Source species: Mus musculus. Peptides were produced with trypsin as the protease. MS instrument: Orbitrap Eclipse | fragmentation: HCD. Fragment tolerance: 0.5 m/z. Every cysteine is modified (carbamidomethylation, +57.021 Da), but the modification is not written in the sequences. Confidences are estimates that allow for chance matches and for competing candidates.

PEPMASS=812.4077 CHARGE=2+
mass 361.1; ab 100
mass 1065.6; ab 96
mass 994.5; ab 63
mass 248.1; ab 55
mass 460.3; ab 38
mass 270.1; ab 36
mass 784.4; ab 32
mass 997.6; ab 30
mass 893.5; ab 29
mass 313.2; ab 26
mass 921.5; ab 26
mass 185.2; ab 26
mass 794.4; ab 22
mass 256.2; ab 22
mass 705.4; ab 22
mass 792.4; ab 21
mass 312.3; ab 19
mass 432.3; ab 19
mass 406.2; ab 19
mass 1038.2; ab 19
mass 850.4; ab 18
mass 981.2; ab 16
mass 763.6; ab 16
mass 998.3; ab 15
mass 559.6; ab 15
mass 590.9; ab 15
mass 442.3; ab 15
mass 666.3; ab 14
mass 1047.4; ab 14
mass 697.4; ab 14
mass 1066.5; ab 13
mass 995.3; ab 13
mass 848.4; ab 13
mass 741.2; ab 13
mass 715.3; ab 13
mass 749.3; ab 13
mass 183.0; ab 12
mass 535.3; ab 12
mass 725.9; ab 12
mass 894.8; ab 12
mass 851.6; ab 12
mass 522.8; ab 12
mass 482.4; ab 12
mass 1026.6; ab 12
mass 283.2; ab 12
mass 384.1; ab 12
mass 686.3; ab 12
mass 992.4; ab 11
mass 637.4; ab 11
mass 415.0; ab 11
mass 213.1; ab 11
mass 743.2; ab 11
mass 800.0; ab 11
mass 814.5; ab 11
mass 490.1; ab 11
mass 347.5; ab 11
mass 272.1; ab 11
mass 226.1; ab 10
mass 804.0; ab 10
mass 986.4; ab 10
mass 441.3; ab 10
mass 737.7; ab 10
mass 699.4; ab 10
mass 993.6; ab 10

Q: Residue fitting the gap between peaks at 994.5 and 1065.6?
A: The two peaks differ by 71.1; this matches alanine (A), residue mass 71.0.

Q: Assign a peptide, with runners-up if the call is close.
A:
1. SCLVVATTSGLECVK | secure

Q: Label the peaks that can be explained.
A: 406.2 y(3); 535.3 y(4); 705.4 y(6); 792.4 y(7); 893.5 y(8); 994.5 y(9); 1065.6 y(10); 248.1 b(2); 361.1 b(3); 460.3 b(4); 442.3 b(4)-H2O; 814.5 b(8)-H2O; 432.3 a(4); 995.3 y(9) M+1; 1066.5 y(10) M+1

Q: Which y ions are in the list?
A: y3, y4, y6, y7, y8, y9 and y10.

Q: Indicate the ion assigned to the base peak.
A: You are looking at b(3) at m/z 361.1, which corresponds to the first 3 residues (SCL), charge 1+.

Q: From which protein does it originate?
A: E3 ubiquitin-protein ligase UBR1 (Ubr1, O70481), residues 995 to 1009.

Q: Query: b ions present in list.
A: b2, b3 and b4.